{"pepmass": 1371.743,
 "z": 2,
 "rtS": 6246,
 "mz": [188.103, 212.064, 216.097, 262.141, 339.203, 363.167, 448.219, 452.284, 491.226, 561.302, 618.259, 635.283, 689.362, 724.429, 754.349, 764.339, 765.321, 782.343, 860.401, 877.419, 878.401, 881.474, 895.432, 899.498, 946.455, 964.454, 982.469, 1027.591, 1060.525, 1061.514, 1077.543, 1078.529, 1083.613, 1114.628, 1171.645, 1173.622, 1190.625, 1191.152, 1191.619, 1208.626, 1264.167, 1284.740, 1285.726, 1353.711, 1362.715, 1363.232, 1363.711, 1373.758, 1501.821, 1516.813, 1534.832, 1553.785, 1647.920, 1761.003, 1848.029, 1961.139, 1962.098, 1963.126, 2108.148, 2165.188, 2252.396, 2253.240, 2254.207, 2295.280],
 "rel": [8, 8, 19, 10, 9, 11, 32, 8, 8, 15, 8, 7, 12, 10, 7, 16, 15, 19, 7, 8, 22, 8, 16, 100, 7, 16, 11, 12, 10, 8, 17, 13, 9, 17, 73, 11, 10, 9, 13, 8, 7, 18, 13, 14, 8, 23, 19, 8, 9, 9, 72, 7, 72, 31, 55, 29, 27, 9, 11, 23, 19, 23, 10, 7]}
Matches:
* NTFQSGFLSILYSIGSKPLQIWDK (prob. 99%)
PTMs: none; Molecular formula: C129H196N30O36; Share of listed intensity explained: 81%; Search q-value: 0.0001; Protein match: Cilia- and flagella-associated protein 20 (CFAP20, Q9Y6A4); Measured neutral mass: 2741.471 Da; Stretches of unproven order: N1-T2, Y12-S13, P18-L19, D23-K24
Peak assignments: 188.103 a2, 216.097 b2, 262.141 y2, 339.203 internal-PLQ, 363.167 b3, 448.219 y3, 452.284 internal-PLQI, 491.226 b4, 561.302 y4, 618.259 b6-17, 635.283 b6, 689.362 y5, 754.349 a7, 764.339 b7-18, 765.321 b7-17, 782.343 b7, 877.419 b8-18, 878.401 b8-17, 881.474 y7-18, 895.432 b8, 899.498 y7, 964.454 b9-18, 982.469 b9, 1027.591 y8, 1077.543 b10-18, 1078.529 b10-17, 1114.628 y9, 1171.645 y10, 1190.625 b11-18, 1191.619 b11-17, 1208.626 b11, 1264.167 y22^2, 1284.740 y11, 1353.711 b12-18, 1362.715 parent-18^2, 1363.232 parent-17^2, 1516.813 y13-18, 1534.832 y13, 1553.785 b14-18, 1647.920 y14, 1761.003 y15, 1848.029 y16, 1961.139 y17, 2108.148 y18, 2165.188 y19, 2295.280 b21

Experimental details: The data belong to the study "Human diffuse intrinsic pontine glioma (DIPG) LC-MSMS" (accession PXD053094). Taxonomy: Homo sapiens. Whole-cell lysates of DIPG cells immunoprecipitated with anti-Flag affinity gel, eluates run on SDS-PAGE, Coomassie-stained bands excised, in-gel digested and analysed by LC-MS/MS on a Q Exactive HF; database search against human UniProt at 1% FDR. Sample details: material: anti-Flag immunoprecipitate from whole-cell lysate; extract: Flag affinity pull-down, SDS-PAGE gel bands. The peptides come from proteins digested with trypsin. Fragment spectra were generated by HCD and measured on Q Exactive HF.